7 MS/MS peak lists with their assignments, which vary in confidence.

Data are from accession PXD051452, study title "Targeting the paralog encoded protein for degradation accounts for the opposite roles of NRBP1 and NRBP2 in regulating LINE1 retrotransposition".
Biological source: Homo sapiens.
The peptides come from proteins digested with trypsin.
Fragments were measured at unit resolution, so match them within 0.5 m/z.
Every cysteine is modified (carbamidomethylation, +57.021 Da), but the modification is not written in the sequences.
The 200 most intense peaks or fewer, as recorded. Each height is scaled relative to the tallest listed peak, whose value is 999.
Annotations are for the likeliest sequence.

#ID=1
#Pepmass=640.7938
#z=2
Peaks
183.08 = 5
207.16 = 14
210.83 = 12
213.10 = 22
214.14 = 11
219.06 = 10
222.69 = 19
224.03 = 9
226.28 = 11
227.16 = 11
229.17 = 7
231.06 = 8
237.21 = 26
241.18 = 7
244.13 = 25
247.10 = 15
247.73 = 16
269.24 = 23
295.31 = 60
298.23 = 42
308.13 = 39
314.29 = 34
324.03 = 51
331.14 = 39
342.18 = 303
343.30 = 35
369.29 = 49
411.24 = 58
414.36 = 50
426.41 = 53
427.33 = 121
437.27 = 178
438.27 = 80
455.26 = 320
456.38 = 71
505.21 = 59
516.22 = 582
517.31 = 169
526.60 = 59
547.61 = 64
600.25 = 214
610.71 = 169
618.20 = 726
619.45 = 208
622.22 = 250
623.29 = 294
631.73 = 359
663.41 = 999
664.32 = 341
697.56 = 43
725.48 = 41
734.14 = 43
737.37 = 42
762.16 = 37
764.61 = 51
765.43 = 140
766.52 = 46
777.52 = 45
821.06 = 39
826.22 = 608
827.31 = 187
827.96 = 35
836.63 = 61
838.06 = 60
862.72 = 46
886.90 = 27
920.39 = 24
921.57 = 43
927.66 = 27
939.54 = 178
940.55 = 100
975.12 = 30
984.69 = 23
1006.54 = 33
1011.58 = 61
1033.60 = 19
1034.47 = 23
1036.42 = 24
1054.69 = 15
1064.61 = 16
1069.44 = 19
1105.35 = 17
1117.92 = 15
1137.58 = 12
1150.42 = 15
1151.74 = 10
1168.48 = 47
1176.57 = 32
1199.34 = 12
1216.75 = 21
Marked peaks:
y4	516.22
y5	663.41
y7	939.54
b2	213.10
b3	342.18
b4	455.26
b5	618.20
b6	765.43
y7-18	921.57
b4-18	437.27
b5-18	600.25
a3	314.29
a4	427.33
a6	737.37
prec-18(2+)	631.73
b4 isotope	456.38
y4 isotope	517.31
y5 isotope	664.32
b6 isotope	766.52
y7 isotope	940.55
Best hit: [Delta:H(2)C(2)]-EGELYFPEDR
ID confidence: 0.65
Observed mass: 1279.573 Da

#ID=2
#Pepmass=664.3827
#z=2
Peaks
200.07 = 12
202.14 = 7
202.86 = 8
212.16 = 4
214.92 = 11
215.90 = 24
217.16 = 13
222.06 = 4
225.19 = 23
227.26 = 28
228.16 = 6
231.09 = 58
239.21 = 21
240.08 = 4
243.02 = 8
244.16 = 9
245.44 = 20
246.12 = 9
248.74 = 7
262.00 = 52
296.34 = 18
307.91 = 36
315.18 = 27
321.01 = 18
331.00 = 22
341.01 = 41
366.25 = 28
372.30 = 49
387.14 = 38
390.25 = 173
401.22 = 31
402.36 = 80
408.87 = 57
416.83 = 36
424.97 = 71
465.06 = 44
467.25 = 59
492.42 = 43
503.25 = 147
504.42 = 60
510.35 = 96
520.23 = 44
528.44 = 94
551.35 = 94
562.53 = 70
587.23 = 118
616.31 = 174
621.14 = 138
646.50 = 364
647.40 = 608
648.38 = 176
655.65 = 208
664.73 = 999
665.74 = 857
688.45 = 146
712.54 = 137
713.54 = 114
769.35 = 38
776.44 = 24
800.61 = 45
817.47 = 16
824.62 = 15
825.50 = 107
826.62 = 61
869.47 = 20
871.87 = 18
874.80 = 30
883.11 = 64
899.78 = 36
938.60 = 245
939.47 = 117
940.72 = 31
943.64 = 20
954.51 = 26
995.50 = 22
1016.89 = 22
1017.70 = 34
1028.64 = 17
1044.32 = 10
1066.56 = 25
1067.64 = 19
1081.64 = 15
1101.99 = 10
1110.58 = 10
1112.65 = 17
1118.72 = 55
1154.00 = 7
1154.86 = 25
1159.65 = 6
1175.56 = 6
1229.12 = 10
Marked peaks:
y2	262.00
y3	390.25
y4	503.25
y5	616.31
y7	800.61
b5	528.44
b7	712.54
b8	825.50
b9	938.60
b10	1066.56
y3-18	372.30
b5-18	510.35
prec-18(2+)	655.65
y4 isotope	504.42
b8 isotope	826.62
b9 isotope	939.47
b10 isotope	1067.64
Best hit: [Delta:H(2)C(2)]-ALTSEIALLQSR
ID confidence: 0.90
Monoisotopic mass: 1326.7507 Da
Explained intensity: 26%
Taxon: Homo sapiens
Observed mass: 1326.751 Da
Order not shown by the fragments: A1-E5, I6-A7, S11-R12

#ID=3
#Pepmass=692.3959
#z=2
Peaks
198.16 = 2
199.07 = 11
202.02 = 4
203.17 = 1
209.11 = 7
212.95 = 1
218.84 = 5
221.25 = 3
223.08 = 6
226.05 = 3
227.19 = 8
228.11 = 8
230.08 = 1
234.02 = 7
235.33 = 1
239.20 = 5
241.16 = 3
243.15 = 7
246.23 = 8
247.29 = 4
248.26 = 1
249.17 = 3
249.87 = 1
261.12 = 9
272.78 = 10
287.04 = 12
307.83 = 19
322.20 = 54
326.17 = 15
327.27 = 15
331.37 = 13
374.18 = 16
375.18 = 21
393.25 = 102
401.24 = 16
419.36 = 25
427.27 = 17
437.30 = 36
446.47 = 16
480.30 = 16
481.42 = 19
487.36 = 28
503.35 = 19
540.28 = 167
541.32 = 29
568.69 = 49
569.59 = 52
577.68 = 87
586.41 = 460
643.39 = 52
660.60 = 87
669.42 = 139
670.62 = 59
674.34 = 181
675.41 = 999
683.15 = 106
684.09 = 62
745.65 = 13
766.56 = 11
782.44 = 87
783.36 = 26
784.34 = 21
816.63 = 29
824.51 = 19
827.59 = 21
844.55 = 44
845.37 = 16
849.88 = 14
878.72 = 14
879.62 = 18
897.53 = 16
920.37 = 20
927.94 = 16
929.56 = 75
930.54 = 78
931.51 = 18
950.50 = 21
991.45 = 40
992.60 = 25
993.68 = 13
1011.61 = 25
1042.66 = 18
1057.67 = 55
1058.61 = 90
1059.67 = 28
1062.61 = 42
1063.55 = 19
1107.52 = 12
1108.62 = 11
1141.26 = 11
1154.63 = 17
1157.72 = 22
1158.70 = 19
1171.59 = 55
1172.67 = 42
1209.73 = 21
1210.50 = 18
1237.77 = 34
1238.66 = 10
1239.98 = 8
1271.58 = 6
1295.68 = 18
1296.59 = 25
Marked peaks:
y4	487.36
y7	816.63
y8	930.54
y9	1058.61
y10	1157.72
b11	1237.77
b4-17	437.30
a5	540.28
a11	1209.73
y8 isotope	931.51
y9 isotope	1059.67
y10 isotope	1158.70
b11 isotope	1238.66
Best hit: [Acetyl]-ALVQNDTLLQVK
ID confidence: 0.35
Observed mass: 1382.777 Da

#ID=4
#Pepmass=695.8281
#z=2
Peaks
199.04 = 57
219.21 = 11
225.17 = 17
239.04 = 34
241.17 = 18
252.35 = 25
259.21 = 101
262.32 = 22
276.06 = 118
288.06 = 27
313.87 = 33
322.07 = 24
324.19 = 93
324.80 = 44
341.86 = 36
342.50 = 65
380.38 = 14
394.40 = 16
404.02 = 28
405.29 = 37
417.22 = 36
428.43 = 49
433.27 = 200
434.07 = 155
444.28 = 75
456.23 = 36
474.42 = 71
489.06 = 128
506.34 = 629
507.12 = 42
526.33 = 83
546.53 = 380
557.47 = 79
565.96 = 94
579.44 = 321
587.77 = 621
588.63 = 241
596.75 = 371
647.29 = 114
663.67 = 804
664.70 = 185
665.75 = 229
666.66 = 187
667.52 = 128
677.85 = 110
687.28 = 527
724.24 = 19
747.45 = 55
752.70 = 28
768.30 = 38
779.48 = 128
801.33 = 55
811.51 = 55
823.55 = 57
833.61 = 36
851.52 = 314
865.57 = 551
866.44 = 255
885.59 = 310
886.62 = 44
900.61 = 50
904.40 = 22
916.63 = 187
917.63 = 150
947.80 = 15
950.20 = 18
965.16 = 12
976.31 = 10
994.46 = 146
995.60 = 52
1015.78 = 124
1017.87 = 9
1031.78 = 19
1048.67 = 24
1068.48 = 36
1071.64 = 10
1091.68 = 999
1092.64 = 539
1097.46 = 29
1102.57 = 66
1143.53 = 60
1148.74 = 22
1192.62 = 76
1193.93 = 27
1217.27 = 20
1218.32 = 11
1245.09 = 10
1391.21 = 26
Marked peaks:
y4	506.34
y7	865.57
y7(2+)	433.27
y8	994.46
y9	1091.68
y9(2+)	546.53
y10	1192.62
y10(2+)	596.75
b5	526.33
b8	885.59
y2-17	259.21
y8-18(2+)	489.06
prec-18(2+)	687.28
y7 isotope	866.44
b8 isotope	886.62
y8 isotope	995.60
y9 isotope	1092.64
Best hit: TPTPEPFDSE[Methyl]TR
ID confidence: 0.80
Observed mass: 1389.642 Da

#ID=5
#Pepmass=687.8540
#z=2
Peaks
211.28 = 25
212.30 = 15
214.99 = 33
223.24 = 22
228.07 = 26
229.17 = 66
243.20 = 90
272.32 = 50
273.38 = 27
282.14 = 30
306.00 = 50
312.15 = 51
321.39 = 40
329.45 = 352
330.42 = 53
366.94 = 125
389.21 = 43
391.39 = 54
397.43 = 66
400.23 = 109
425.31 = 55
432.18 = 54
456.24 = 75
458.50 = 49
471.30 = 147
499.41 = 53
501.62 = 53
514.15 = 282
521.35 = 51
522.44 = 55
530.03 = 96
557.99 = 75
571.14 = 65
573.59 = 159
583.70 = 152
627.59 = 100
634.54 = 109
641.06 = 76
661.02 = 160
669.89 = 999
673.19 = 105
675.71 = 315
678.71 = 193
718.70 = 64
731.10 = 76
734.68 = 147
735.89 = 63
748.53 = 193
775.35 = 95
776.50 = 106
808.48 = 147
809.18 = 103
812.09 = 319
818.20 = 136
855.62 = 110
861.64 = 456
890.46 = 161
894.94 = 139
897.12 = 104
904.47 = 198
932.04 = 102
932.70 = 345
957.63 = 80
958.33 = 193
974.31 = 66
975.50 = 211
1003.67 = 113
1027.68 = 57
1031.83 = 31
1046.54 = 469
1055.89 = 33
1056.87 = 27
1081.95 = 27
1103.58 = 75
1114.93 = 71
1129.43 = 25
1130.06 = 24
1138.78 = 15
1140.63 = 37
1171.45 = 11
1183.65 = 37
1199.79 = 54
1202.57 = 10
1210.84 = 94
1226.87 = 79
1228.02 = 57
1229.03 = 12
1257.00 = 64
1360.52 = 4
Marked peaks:
y2	272.32
y3	329.45
y4	400.23
y5	471.30
y6	634.54
y7	748.53
y8	861.64
y9	932.70
b2	243.20
b5	514.15
b6	627.59
b8	904.47
b9	975.50
b10	1046.54
b11	1103.58
y12-17	1202.57
b4-18	425.31
b9-18	957.63
b12-17	1183.65
a2	214.99
prec-18(2+)	678.71
Best hit: [Delta:H(2)C(2)]-ESSLALNYAAGPR
ID confidence: 0.90
Monoisotopic mass: 1373.6939 Da
Explained intensity: 37%
Taxon: Homo sapiens
Observed mass: 1373.693 Da
Order not shown by the fragments: E1-S2, S3-L4, P12-R13

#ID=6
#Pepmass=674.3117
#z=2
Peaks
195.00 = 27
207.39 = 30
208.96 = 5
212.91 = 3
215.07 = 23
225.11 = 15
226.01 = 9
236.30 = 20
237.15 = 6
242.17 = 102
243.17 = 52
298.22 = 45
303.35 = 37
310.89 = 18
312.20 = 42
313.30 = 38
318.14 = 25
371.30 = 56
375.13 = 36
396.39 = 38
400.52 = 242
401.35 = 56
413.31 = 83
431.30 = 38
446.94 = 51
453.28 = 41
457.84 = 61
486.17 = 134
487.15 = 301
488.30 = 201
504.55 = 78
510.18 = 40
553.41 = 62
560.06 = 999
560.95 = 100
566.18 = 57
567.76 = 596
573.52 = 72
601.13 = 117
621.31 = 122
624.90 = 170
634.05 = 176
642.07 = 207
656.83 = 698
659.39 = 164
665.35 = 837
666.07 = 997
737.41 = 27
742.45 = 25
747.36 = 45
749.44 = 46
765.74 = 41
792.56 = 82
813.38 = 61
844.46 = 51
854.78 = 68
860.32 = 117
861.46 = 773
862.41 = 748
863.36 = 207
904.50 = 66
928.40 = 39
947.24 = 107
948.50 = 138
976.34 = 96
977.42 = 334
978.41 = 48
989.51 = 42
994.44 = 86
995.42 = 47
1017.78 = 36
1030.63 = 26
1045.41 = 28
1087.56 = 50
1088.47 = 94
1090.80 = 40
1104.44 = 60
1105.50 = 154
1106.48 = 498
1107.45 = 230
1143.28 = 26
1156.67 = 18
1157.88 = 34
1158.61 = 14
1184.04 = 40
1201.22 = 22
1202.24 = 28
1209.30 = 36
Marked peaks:
y2	303.35
y3	400.52
y4	487.15
y7	862.41
y8	977.42
y9	1106.48
b2	242.17
b3	371.30
b4	486.17
b7	861.46
b8	948.50
b9	1045.41
y6-18	747.36
y9-18	1088.47
b2-17	225.11
b5-17	566.18
prec-18(2+)	665.35
y3 isotope	401.35
y7 isotope	863.36
y8 isotope	978.41
y9 isotope	1107.45
Best hit: LQEDPN[Deamidated]YSPQR
ID confidence: 0.85
Runners-up: LQEDPNYSPQ[Deamidated]R, probability 0.05
Same sequence; the site is what is uncertain.
Monoisotopic mass: 1346.6103 Da
Explained intensity: 41%
Taxon: Homo sapiens
Observed mass: 1346.609 Da
Order not shown by the fragments: L1-Q2, P5-Y7, Q10-R11

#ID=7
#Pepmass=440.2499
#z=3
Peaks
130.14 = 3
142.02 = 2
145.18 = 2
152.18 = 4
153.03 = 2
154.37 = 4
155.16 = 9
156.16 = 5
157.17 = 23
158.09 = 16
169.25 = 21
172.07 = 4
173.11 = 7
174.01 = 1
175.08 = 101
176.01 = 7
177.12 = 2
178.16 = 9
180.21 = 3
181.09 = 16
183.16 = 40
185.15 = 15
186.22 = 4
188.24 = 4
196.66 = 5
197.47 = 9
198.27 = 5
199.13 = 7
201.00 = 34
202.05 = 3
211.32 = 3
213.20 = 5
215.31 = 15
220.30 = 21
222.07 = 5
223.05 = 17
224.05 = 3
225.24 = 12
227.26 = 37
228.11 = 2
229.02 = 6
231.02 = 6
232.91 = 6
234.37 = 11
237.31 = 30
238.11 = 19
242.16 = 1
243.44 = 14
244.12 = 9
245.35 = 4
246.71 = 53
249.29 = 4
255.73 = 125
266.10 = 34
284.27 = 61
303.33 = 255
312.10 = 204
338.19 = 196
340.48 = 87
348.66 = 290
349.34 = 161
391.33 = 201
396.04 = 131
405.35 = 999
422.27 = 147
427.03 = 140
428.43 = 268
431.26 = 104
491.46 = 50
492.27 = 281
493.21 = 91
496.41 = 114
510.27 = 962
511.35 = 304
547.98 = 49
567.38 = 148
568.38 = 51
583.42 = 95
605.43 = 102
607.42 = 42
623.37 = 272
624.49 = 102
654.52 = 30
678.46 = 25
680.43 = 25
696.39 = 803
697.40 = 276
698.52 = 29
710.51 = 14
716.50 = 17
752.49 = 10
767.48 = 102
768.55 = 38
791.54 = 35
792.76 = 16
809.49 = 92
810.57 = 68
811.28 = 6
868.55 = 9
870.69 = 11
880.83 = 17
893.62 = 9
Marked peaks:
y1	175.08
y2	338.19
y3(2+)	220.30
y4	510.27
y4(2+)	255.73
y5	623.37
y5(2+)	312.10
b4	496.41
b5	567.38
b5(2+)	284.27
b6	696.39
b6(2+)	348.66
b7	809.49
b7(2+)	405.35
b9(2+)	491.46
y1-18	157.17
y3-17	422.27
y4-18	492.27
y5-18(2+)	303.33
b6-18	678.46
b7-18	791.54
y4 isotope	511.35
b5 isotope	568.38
y5 isotope	624.49
b6 isotope	697.40
Best hit: [Delta:H(2)C(2)]-VKLEAEIATYR
ID confidence: 0.85
Monoisotopic mass: 1317.7293 Da
Explained intensity: 71%
Taxon: Homo sapiens
Observed mass: 1317.728 Da
Order not shown by the fragments: V1-E4